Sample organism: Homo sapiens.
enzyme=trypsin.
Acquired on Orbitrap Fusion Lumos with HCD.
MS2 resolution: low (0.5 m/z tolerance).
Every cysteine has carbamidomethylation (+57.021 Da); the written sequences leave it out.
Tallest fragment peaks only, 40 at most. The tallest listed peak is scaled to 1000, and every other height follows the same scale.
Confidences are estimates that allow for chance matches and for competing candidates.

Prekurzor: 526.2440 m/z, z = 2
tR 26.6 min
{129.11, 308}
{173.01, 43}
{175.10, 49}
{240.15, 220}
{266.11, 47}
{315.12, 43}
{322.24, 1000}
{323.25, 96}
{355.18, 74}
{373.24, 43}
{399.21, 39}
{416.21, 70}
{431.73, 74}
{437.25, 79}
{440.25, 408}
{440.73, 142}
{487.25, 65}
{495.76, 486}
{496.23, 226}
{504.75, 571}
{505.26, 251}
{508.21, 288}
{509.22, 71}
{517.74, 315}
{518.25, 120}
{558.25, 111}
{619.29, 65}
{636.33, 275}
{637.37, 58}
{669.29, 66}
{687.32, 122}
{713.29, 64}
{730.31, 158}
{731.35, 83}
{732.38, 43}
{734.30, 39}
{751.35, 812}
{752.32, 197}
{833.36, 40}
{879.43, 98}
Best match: [Carbamyl]-EKDQADFR
How sure: highly likely
Chemical formula: C43H66N14O17; Monoisotopic mass: 1050.4730 Da; Precursor error: +0.4 ppm; Cleavages seen: 7 of 7; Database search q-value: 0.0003; Protein match: Far upstream element-binding protein 3 (FUBP3, Q96I24); Taxon: Homo sapiens; Precursor neutral mass: 1050.473 Da
Fragment annotation:
mz,ion
175.10,y1
322.24,y2
437.25,y3
508.21,y4
636.33,y5
751.35,y6
879.43,y7
440.25,y7^2
173.01,b1
416.21,b3
730.31,b6
619.29,y5-NH3
734.30,y6-NH3
399.21,b3-NH3
713.29,b6-NH3
509.22,y4 M+1
637.37,y5 M+1
731.35,b6 M+1
752.32,y6 M+1